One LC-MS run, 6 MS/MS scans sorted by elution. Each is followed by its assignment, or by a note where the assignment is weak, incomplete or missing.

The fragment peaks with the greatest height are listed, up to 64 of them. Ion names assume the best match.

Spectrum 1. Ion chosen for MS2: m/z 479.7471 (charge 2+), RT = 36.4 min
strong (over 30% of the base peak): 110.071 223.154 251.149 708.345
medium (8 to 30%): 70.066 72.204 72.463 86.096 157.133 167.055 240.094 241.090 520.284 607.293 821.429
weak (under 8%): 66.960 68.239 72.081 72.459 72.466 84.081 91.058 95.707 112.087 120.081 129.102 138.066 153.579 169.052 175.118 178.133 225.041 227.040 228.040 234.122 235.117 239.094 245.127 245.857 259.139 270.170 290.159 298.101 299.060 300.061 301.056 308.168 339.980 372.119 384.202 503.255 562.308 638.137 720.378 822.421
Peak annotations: 520.284 y4+; 708.345 y6+; 821.429 y7+; 251.149 b2+; 308.168 b3+; 259.139 y2-NH3+; 503.255 y4-NH3+; 290.159 b3-H2O+; 223.154 a2+; 245.127 int(PF); 70.066 imm P; 86.096 imm L/I; 110.071 imm H; 112.087 imm R-NH3; 120.081 imm F
Best candidate: HLGMPFRT (very high)
PTMs: none | Precursor neutral mass: 957.480 Da | Residues the ladder does not order: P5-T8

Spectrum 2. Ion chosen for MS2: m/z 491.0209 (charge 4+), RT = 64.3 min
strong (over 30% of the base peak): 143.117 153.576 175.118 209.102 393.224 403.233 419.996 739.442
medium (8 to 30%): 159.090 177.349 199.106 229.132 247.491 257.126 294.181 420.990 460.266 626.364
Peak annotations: 175.118 y1+; 460.266 y3+; 626.364 b6+; 739.442 b7+; 143.117 a2+; 159.090 imm W
Best candidate: AVGRLELLPESAQHWVR (high)
PTMs: none | Precursor neutral mass: 1960.054 Da | Residues the ladder does not order: A1-E6, L8-H14, W15-V16

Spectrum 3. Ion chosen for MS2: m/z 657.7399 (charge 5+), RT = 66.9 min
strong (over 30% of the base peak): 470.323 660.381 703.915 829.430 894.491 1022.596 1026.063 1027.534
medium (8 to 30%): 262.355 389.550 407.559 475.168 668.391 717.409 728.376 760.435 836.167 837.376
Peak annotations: 660.381 y5+; 894.491 y7+; 1022.596 y8+; 668.391 y11++; 703.915 y12++; 1026.063 y18++
Best candidate: LANEGEHGSNAGPPGDLYVAITVKPHPIFQR (low)
Precursor neutral mass: 3283.663 Da
Likely co-fragmented peptide: IKNYQIIAPTTWNVGPR [z=3] - 728.376 y6+; 760.435 b6+; 829.430 y7+; 1027.534 y9+

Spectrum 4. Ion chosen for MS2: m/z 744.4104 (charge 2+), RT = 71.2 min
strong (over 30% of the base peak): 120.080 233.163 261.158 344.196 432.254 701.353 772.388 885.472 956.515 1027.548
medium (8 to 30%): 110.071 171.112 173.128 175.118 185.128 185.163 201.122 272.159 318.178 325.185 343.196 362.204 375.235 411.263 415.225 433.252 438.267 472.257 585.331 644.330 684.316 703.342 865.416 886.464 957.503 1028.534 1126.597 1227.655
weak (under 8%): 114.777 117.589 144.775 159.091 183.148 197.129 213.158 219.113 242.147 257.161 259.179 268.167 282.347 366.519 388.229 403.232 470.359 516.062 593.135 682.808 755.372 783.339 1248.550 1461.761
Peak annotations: 175.118 y1+; 375.235 y3+; 432.254 y4+; 644.330 y6+; 701.353 y7+; 772.388 y8+; 885.472 y9+; 956.515 y10+; 1027.548 y11+; 1227.655 y13+; 261.158 b2+; 362.204 b3+; 257.161 y2-NH3+; 415.225 y4-NH3+; 755.372 y8-NH3+; 344.196 b3-H2O+; 585.331 b6-H2O+; 233.163 a2+; 171.112 int(VA); 173.128 int(TV-CO); 185.128 int(AL); 201.122 int(TV); 242.147 int(VAA); 272.159 int(TVA); 343.196 int(TVAA); 120.080 imm F
Best candidate: FLTVAALAGPDGTVR (very high)
PTMs: none | Precursor neutral mass: 1486.806 Da | Residues the ladder does not order: F1-L2, P10-D11, T13-V14

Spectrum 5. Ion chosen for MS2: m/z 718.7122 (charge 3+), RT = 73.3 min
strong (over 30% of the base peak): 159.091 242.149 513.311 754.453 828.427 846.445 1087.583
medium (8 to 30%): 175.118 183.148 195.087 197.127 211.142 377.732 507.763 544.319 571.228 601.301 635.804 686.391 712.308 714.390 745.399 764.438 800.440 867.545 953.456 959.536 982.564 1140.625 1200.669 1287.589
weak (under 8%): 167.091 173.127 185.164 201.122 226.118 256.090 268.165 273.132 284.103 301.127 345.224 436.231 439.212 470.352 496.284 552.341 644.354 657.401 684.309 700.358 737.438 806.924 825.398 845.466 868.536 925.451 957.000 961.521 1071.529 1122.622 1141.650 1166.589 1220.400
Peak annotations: 175.118 y1+; 345.224 y3+; 544.319 y5+; 657.401 y6+; 754.453 y7+; 377.732 y7++; 867.545 y8+; 982.564 y9+; 1140.625 y11+; 601.301 b5+; 714.390 b6+; 828.427 b7+; 507.763 b8++; 1071.529 b9+; 1287.589 b11+; 737.438 y7-NH3+; 1122.622 y11-H2O+; 925.451 b17-NH3++; 686.391 a6+; 183.148 int(LP-CO); 211.142 int(LP); 273.132 int(NW-CO); 301.127 int(NW); 159.091 imm W
Best candidate: RQTNTINWGTDLPLAQGIR (very high)
PTMs: none | Precursor neutral mass: 2153.115 Da | Residues the ladder does not order: R1-T5, A15-Q16, G17-I18

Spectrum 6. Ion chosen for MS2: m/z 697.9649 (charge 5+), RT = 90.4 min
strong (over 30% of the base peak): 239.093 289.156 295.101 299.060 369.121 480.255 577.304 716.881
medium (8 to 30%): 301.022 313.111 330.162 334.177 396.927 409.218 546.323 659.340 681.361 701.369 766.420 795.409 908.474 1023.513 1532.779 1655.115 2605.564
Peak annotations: 409.218 y3+; 480.255 y4+; 577.304 y5+; 289.156 y5++; 795.409 y7+; 1023.513 y9+; 681.361 b12++; 716.881 b13++; 766.420 b14++; 330.162 int(TEV)
Best candidate: KTDQPLPPHVTFAVFPTTEVEKDLAFPAYAR (high)
PTMs: none | Precursor neutral mass: 3484.788 Da | Residues the ladder does not order: K1-F12, F15-K22, D23-L24, A25-F26, Y29-R31

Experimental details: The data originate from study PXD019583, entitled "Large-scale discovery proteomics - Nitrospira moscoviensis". This one is from Nitrospira moscoviensis. Sample conditions: run type: fraction series; strain: M-1; genome: NZ_CP011801.1; material: cells; medium: NOB mineral salts medium with nitrite; setting: membrane bioreactor, steady state; extract: soluble protein fraction, high pH reversed-phase fractionated; fraction: high pH fraction 7. Digestion protease: trypsin. The experiment used Q Exactive as its mass spectrometer.